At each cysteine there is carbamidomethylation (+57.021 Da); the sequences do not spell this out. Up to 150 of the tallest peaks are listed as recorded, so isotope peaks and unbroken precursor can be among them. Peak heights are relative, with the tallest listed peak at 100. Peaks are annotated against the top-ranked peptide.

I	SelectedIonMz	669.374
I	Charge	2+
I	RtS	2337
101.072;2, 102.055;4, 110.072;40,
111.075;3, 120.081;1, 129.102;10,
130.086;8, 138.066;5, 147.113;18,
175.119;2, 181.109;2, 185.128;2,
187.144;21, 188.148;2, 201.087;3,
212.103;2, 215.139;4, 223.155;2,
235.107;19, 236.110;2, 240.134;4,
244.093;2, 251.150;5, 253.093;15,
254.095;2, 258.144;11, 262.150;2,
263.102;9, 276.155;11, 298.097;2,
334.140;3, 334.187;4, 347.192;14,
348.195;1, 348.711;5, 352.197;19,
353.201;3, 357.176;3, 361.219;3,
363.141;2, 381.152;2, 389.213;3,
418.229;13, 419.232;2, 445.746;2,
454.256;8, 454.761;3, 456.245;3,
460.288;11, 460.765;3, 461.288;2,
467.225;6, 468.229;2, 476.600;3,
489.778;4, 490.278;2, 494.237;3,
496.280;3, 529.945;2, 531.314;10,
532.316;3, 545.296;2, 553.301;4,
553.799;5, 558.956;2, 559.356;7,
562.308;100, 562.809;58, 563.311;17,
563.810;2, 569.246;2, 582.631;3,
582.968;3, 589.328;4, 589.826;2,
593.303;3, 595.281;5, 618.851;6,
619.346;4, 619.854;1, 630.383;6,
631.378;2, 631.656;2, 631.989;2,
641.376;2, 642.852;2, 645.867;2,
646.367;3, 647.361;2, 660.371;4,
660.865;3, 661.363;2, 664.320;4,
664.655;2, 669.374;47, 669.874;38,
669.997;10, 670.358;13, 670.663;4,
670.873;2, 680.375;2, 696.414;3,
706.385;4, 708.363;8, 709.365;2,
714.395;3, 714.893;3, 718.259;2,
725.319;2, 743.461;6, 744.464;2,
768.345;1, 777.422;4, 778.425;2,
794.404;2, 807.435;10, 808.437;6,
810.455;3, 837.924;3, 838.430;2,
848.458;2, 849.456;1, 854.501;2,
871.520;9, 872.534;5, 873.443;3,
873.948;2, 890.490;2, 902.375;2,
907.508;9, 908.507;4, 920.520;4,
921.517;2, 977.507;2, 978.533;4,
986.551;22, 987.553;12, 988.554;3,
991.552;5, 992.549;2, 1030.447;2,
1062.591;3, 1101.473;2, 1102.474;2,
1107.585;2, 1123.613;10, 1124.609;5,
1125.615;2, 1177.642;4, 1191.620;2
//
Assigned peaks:
mz,ion
147.113,y(1)
276.155,y(2)
347.192,y(3)
418.229,y(4)
531.314,y(5)
630.383,y(6)
743.461,y(7)
871.520,y(8)
986.551,y(9)
1123.613,y(10)
562.308,y(10)²⁺
618.851,y(11)²⁺
215.139,b(2)
352.197,b(3)
467.225,b(4)
595.281,b(5)
708.363,b(6)
807.435,b(7)
920.520,b(8)
460.765,b(8)²⁺
991.552,b(9)
496.280,b(9)²⁺
1062.591,b(10)
129.102,y(1)-H2O
130.086,y(1)-NH3
258.144,y(2)-H2O
854.501,y(8)-NH3
553.301,y(10)-H2O²⁺
553.799,y(10)-NH3²⁺
334.187,b(3)-H2O
187.144,a(2)
680.375,a(6)
660.371,precursor-H2O²⁺
669.374,precursor²⁺
185.128,int(LA)
201.087,int(AE)
223.155,int(LH-CO)
244.093,int(DQ)
251.150,int(LH)
253.093,int(HD)
357.176,int(DQL)
381.152,int(HDQ)
456.245,int(DQLV)
494.237,int(LHDQ)
101.072,imm Q
102.055,imm E
110.072,imm H
111.075,imm H 13C
188.148,a(2) 13C
254.095,int(HD) 13C
348.195,y(3) 13C
353.201,b(3) 13C
419.232,y(4) 13C
468.229,b(4) 13C
532.316,y(5) 13C
562.809,y(10)²⁺ 13C
563.311,y(10)²⁺ 13C2
563.810,y(10)²⁺ 13C3
669.874,precursor²⁺ 13C
709.365,b(6) 13C
744.464,y(7) 13C
808.437,b(7) 13C
921.517,b(8) 13C
987.553,y(9) 13C
988.554,y(9) 13C2
992.549,b(9) 13C
1124.609,y(10) 13C
1125.615,y(10) 13C2
Putative IDs:
  TLHDQLVLAAEK - 99%
Mods: none
Chemical formula: C59H100N16O19
Calculated mass: 1336.7351 Da
Share of listed intensity explained: 71%
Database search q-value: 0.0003
Protein match: Angiotensinogen (Agt, P11859)
Position in protein: 74-85
Apparently also in the isolation window: DFASCHLAQAPNHVVVSR (3+), giving y(1) 175.119, y(2) 262.150, b(2) 263.102, b(3) 334.140, y(3) 361.219, y(4) 460.288, y(5) 559.356, y(6) 696.414, b(6) 718.259, y(7) 810.455, b(8) 902.375, y(8) 907.508, b(9) 1030.447, b(10) 1101.473, y(11) 1177.642

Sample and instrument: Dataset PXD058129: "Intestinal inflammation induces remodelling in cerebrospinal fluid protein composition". Sampled organism(s): Mus musculus. Mice with colitis induced by dextran sodium sulfate were compared with control mice to test how peripheral intestinal inflammation changes cerebrospinal fluid protein composition. Label-free proteomics was run on single-animal CSF samples. Recorded for this sample: material: cerebrospinal fluid; extract: ENRICH-iST bead enrichment. Enzyme used for proteolysis: trypsin. Recorded on Q Exactive.